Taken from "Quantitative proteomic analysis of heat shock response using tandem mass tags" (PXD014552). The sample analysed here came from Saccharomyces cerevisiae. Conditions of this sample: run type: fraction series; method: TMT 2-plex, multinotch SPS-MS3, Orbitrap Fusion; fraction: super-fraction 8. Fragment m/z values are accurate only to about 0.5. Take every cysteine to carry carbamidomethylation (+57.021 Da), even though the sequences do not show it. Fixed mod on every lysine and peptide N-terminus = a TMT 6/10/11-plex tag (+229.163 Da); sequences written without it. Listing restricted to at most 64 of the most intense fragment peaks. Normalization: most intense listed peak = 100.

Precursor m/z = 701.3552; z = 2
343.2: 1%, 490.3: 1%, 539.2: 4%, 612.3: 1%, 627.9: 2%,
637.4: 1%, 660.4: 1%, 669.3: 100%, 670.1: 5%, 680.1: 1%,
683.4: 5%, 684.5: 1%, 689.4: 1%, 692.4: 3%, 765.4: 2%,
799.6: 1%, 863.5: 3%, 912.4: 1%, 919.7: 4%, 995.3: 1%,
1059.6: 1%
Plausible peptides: unassigned
Precursor neutral mass: 1400.696 Da